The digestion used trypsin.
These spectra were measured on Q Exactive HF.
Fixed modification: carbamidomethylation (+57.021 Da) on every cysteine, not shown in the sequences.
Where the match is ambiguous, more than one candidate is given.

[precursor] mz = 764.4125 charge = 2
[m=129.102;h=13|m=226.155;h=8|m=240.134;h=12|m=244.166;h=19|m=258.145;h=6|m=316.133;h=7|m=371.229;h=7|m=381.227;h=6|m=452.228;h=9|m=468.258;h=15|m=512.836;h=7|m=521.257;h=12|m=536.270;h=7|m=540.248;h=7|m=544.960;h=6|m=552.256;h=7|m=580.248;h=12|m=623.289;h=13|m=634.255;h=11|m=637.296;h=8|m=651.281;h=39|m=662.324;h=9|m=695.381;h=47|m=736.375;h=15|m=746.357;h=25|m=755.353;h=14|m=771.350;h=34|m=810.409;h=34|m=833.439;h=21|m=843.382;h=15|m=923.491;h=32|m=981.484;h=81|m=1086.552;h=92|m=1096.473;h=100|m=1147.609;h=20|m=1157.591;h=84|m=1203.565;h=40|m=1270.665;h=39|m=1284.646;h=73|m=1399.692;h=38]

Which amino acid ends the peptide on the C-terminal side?
K = lysine.

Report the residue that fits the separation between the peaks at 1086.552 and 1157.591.
Taking the difference yields 71.039, in agreement with alanine (A), residue mass 71.037.

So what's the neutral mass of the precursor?
1526.810 Da, where the mass equals 2 times (m/z − 1.00728).

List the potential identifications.
KELAYLDGAVSHPK [high]

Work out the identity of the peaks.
[(1086.552, "y10"), (1157.591, "y11"), (1284.646, "b12"), (695.381, "y7"), (1270.665, "y12"), (810.409, "y8"), (923.491, "y9"), (833.439, "b7"), (1147.609, "b11"), (244.166, "y2"), (468.258, "y4"), (129.102, "y1-18"), (240.134, "b2-18"), (226.155, "y2-18"), (371.229, "b3"), (381.227, "y3"), (258.145, "b2")]

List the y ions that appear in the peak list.
y2, y3, y4, y7, y8, y9, y10, y11 and y12.

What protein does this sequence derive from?
Phosphoglycerate kinase (A6XGS2, Polytomella parva), residues 214 to 227.

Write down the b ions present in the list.
b2, b3, b7, b11 and b12.

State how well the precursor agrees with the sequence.
The calculated m/z equals 764.4119; accordingly, the error equals +0.8 ppm.